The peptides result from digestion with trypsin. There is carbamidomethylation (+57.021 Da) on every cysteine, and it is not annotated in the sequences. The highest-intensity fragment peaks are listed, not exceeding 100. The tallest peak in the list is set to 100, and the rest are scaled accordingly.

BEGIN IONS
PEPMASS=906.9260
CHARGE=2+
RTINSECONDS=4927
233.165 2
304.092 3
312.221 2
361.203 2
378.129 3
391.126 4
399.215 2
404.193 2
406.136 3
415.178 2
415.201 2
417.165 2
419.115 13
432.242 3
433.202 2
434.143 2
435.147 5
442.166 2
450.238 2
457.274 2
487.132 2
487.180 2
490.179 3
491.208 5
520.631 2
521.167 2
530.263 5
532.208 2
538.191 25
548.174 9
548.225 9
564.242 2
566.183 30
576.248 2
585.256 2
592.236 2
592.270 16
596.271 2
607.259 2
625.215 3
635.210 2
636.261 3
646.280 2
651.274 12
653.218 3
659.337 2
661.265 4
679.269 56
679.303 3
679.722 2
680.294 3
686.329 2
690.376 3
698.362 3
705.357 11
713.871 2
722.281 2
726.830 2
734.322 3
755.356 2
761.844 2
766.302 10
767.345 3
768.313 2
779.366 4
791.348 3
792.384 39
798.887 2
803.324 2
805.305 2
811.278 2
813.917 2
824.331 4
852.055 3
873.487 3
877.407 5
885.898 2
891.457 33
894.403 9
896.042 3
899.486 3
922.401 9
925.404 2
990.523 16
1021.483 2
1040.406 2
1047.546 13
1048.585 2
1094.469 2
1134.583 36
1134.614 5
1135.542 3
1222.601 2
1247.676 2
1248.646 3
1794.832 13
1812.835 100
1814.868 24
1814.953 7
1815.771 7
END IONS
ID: GMDDFISGVVSICDAVK
Confidence: 99%
Not ruled out: -
Modifications: only the fixed ones | Molecular formula: C77H125N19O27S2 | Calculated monoisotopic mass: 1811.8434 Da | Precursor mass error: -3.3 ppm | Backbone bonds with an ion: 11 of 16 | Precursor neutral mass: 1811.837 Da | Stretches of unproven order: G1-D3, D14-K17
Assigned peaks:
304.092,b3
378.129,int(DDF)
391.126,a4
419.115,b4
432.242,y4
491.208,int(DDFI)
538.191,a5
548.174,b5-H2O
566.183,b5
592.270,y5
651.274,a6
661.265,b6-H2O
679.269,b6
705.357,y6
766.302,b7
792.384,y7
805.305,b8-H2O
891.457,y8
894.403,a9
922.401,b9
990.523,y9
1021.483,b10
1047.546,y10
1134.583,y11
1247.676,y12
1812.835,precursor